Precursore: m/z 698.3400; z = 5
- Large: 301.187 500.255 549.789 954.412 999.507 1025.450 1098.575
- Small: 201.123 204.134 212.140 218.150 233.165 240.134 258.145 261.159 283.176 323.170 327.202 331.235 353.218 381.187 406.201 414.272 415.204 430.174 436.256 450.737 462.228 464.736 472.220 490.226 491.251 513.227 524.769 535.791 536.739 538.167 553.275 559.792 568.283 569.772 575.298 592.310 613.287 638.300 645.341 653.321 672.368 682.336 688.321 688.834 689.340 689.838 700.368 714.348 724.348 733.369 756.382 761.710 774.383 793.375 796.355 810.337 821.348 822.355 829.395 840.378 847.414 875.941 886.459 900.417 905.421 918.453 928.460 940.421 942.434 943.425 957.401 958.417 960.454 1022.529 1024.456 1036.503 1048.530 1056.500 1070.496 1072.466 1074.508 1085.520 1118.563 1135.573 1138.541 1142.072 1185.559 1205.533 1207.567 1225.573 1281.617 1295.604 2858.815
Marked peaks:
204.134	y2 +GK
301.187	y3 +P
414.272	y4 +I
645.341	y6 +C(cam)A
323.170	y6^2+
774.383	y7 +E
960.454	y8 +W
1074.508	y9 +N
1205.533	y10 +M
1036.503	y28^3+
381.187	b3 +KDH
682.336	b6 +PFG
829.395	b7 +F
415.204	b7^2+
928.460	b8 +V
464.736	b8^2+
999.507	b9 +A
500.255	b9^2+
1098.575	b10 +V
549.789	b10^2+
875.941	b16^2+
1085.520	b20^2+
1142.072	b21^2+ +L
761.710	b21^3+
1207.567	b22^2+ +M
905.421	b24^3+ +NW
1025.450	b27^3+ +EC(cam)A
283.176	y3-H2O
756.382	y7-H2O
942.434	y8-H2O
943.425	y8-NH3
472.220	y8-NH3^2+
1056.500	y9-H2O
406.201	b7-H2O^2+
491.251	b9-H2O^2+
327.202	int PTK
430.174	int NWE
653.321	int PTKNPD
Sequence: KDHPFGFVAVPTKNPDGTM(ox)NLMNWEC(cam)AIPGK (confidence 99%)
Calculated mass: 3486.6523 Da; Explained intensity: 53%; Bond coverage: 16 of 30; Source protein: SUMO-conjugating enzyme UBC9 (UBE2I, P63279); Residues: 18-48; Protein's organism: Homo sapiens; Residues the ladder does not order: K1-H3, P4-G6, P11-D16, G17-N20, C26-A27, G30-K31

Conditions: Origin (species): Homo sapiens. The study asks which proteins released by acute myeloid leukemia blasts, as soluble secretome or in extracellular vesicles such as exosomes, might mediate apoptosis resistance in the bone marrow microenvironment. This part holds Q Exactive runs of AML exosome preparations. Sample conditions: material: exosomes (extracellular vesicles) from AML blasts; clinical group: acute myeloid leukemia; method: LC-MS/MS, Q Exactive. The proteins were cleaved with trypsin. The data were collected using HCD fragmentation.